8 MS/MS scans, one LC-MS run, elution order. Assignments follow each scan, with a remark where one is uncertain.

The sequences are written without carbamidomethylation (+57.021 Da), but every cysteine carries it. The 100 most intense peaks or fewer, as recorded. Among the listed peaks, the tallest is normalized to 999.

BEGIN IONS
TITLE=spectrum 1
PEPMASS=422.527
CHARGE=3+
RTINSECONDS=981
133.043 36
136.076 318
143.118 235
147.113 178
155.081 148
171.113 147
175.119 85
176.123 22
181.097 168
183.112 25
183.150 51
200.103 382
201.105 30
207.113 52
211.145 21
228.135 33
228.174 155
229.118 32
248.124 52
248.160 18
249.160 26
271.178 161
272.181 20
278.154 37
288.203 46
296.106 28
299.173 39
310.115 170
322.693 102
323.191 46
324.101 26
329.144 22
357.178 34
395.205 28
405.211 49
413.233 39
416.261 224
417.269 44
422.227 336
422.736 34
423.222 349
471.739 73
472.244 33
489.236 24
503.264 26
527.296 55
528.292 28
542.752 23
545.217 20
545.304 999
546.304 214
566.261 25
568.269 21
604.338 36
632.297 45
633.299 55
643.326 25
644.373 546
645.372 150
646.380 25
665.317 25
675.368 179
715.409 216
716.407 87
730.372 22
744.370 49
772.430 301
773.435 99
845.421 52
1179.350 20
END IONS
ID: YCPTTHEVMK (prob. 90%)
Ion assignments: imm(C(cam)) 133.043; imm(Y) 136.076; y1 147.113; y2 278.154; a2 296.106; b2 324.101; y8 2+ 471.739; y8 2+ 13C 472.244; y4-NH3 489.236; y9-H2O 2+ 542.752; y5 643.326; y6 744.370; y7 845.421

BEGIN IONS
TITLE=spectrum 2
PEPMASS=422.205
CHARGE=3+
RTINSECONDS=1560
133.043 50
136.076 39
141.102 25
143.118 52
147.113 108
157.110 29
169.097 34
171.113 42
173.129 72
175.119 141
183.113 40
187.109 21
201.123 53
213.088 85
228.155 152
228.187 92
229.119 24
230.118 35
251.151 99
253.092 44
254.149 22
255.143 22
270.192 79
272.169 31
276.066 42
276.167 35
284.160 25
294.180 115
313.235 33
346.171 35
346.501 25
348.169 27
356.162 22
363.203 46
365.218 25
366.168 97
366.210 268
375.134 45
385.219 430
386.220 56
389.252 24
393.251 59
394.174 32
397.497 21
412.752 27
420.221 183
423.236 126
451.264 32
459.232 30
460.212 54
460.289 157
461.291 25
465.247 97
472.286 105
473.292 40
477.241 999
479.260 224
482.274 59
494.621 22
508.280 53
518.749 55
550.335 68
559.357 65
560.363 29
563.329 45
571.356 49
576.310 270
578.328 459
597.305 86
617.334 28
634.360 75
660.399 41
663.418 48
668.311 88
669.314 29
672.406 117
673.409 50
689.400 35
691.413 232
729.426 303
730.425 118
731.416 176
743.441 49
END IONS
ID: RIDPDCDVFK (prob. 99%)
Ion assignments: imm(C(cam)) 133.043; y1 147.113; b2 270.192; y2 294.180; b3 385.219; b3 13C 386.220; y3 393.251; b4-NH3 465.247; b4 482.274; y4 508.280; b5 597.305; y5 668.311; y5 13C 669.314
Likely co-fragmented peptide: IHDIVLVGGSTR (3+), giving y1 175.119; b2 251.151; y2 276.167; y4 420.221; y5 477.241; b4 479.260; y6 576.310; b5 578.328; y7 689.400; b6 691.413

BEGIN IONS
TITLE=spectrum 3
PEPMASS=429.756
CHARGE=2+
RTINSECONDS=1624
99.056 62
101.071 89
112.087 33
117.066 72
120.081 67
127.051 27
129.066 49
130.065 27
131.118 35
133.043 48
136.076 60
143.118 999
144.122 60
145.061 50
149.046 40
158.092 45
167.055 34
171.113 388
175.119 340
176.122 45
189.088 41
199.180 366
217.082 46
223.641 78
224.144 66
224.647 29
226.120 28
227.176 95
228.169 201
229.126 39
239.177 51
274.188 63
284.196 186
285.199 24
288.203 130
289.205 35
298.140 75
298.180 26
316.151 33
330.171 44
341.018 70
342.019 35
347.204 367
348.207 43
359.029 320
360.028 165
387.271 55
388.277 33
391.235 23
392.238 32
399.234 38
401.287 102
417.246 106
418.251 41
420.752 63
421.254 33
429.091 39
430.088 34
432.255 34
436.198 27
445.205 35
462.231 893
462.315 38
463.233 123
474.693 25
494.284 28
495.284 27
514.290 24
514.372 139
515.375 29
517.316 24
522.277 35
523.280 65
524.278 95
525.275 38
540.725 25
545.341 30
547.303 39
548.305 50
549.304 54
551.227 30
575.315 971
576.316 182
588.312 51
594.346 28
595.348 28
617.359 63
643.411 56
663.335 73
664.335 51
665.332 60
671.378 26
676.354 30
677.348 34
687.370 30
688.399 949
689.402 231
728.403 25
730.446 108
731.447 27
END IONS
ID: GILIDTAR (prob. 99%)
Ion assignments: imm(R-NH3) 112.087; a2 143.118; a2 13C 144.122; y1-NH3 158.092; b2 171.113; y1 175.119; y1 13C 176.122; internal-DT-CO 189.088; internal-IL-CO 199.180; internal-DT 217.082; internal-IL 227.176; b3 284.196; b3 13C 285.199; y3 347.204; y3 13C 348.207; y7-H2O 2+ 392.238; parent-H2O 2+ 420.752; parent-H2O 2+ 13C 421.254; y4-NH3 445.205; y4 462.231; y4 13C 463.233; y5 575.315; y5 13C 576.316; y6-NH3 671.378; y6 688.399; y6 13C 689.402

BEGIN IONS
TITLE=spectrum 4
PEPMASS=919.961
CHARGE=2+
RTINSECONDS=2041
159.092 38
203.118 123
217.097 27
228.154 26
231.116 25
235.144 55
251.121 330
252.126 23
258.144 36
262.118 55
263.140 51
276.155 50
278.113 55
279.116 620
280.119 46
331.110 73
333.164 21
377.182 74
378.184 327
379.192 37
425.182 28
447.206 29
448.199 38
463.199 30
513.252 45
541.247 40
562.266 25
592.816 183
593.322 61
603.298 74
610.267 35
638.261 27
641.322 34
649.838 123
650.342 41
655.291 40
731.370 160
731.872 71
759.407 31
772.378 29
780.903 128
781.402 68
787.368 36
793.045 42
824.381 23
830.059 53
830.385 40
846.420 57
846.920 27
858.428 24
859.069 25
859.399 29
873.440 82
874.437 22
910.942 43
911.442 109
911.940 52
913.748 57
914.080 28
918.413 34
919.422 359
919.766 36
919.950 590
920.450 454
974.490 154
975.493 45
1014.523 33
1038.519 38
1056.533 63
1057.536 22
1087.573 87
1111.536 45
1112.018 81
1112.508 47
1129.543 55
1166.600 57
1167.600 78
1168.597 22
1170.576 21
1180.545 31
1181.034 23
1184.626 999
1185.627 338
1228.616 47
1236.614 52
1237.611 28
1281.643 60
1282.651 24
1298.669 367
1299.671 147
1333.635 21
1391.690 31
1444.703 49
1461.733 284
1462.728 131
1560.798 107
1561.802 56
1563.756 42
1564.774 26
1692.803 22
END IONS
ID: FMVYNPLTNRPTEEK (prob. 99%)
Ion assignments: internal-MV 231.116; internal-VY-CO 235.144; a2 251.121; a2 13C 252.126; y2-H2O 258.144; internal-VY 263.140; y2 276.155; internal-YN 278.113; b2 279.116; b2 13C 280.119; internal-VYN 377.182; b3 378.184; a4 513.252; b4 541.247; y10 2+ 592.816; y10 2+ 13C 593.322; y5 603.298; b5-NH3 638.261; y11-NH3 2+ 641.322; y11 2+ 649.838; y11 2+ 13C 650.342; b5 655.291; y12 2+ 731.370; y12 2+ 13C 731.872; y13 2+ 780.903; y13 2+ 13C 781.402; y14 2+ 846.420; y14 2+ 13C 846.920; y7 873.440; y7 13C 874.437; parent-NH3 2+ 911.442; parent-NH3 2+ 13C 911.940; y8 974.490; y8 13C 975.493; y9 1087.573; y10-NH3 1167.600; y10-NH3 13C 1168.597; y10 1184.626; y10 13C 1185.627; b10 1236.614; b10 13C 1237.611; y11-NH3 1281.643; y11-NH3 13C 1282.651; y11 1298.669; y11 13C 1299.671; y12-NH3 1444.703; y12 1461.733; y12 13C 1462.728; y13 1560.798; y13 13C 1561.802; b13 1563.756; b14 1692.803

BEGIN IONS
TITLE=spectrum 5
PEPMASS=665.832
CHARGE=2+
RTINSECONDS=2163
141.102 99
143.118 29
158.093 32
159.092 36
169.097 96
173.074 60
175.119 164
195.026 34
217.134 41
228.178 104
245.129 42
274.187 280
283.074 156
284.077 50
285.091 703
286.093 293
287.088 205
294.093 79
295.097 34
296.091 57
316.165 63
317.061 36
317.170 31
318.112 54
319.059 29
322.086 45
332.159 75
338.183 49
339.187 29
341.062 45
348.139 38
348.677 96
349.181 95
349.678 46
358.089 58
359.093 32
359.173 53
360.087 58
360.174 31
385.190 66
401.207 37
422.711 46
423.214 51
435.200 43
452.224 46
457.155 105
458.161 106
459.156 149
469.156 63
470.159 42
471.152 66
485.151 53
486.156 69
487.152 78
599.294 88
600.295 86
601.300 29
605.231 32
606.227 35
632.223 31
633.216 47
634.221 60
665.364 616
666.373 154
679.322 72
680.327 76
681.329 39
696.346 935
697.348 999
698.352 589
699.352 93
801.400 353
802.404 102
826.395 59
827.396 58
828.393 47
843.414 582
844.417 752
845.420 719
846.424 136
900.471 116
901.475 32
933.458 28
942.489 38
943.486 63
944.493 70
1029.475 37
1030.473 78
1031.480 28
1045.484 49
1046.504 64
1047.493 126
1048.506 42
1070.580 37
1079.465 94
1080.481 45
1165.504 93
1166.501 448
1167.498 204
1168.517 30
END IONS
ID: EMGIVPSWGGAAR (prob. 98%)
Ion assignments: y1-NH3 158.093; imm(W) 159.092; y1 175.119; b3 318.112; y8 2+ 401.207; b7-H2O 696.346; y8 801.400; y8 13C 802.404; y9 900.471; y9 13C 901.475; y11 1070.580

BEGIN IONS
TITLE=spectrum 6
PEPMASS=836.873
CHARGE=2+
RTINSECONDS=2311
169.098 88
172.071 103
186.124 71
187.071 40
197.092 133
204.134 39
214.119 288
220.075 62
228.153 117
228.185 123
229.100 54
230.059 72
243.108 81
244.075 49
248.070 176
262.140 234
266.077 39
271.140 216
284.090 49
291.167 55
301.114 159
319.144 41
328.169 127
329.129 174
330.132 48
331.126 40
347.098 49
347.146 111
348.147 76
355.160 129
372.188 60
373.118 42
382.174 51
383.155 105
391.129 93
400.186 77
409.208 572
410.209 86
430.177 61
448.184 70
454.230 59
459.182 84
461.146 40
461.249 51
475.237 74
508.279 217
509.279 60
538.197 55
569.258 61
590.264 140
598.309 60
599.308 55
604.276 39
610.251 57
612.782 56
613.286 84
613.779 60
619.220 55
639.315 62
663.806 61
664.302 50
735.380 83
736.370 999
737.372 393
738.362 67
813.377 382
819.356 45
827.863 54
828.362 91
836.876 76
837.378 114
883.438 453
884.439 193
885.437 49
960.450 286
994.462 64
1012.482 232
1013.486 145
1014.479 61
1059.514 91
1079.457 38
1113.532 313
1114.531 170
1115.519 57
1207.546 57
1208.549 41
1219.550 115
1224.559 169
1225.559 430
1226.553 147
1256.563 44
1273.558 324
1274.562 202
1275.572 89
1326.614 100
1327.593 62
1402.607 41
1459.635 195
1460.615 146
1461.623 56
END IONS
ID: VNGECTEFPMVFDK (prob. 99%)
Ion assignments: internal-NG 172.071; a2 186.124; internal-GE 187.071; b2-NH3 197.092; b2 214.119; internal-PM 229.100; y2 262.140; b3 271.140; internal-NGE 301.114; internal-PMV 328.169; a4 372.188; internal-ECT-H2O 373.118; b4-H2O 382.174; b4-NH3 383.155; internal-ECT 391.129; b4 400.186; y3 409.208; y3 13C 410.209; internal-NGEC 461.146; internal-FPMV 475.237; y4 508.279; y4 13C 509.279; internal-CTEF 538.197; internal-PMVFD 590.264; y5 639.315; y6 736.370; y6 13C 737.372; parent-H2O 2+ 827.863; parent-NH3 2+ 828.362; parent 2+ 836.876; parent 2+ 13C 837.378; y7 883.438; y7 13C 884.439; y7 13C2 885.437; y8-H2O 994.462; y8 1012.482; y8 13C 1013.486; y9 1113.532; y9 13C 1114.531; y10 1273.558; y10 13C 1274.562; y10 13C2 1275.572; y11 1402.607; y12 1459.635

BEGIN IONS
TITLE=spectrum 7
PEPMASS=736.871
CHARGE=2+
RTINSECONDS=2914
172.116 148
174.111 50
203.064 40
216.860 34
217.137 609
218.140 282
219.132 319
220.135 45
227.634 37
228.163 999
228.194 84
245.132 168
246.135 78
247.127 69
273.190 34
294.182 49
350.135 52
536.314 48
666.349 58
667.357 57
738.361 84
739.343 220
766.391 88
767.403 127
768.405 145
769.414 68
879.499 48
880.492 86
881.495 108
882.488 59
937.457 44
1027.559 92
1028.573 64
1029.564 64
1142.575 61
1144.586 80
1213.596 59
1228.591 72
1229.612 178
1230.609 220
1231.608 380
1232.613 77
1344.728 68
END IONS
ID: MLSDFLTEELFK (prob. 90%)
Ion assignments: a2 217.137; b2 245.132; y2 294.182; internal-SDF 350.135; y4 536.314; y6 766.391; y7 879.499; y10 1228.591

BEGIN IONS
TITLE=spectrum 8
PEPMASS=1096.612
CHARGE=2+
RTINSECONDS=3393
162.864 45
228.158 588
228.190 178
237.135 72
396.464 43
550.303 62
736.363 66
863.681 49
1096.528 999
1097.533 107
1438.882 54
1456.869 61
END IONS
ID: VHAELADVLTEAVVDSVLAIK (prob. 60%)
Ion assignments: b2 237.135; b5 550.303; b7 736.363; y14 1456.869

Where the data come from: The origin of the sample is Equus caballus. Paired proteomic comparison of seminal plasma and spermatozoa fractions obtained from the same ejaculates of adult stallions. The aim is to compare abundance-based functional specialization between the two semen compartments. The sample: material: spermatozoa (semen pellet). Digestion of the proteins employed trypsin. Acquired on Q Exactive HF with HCD.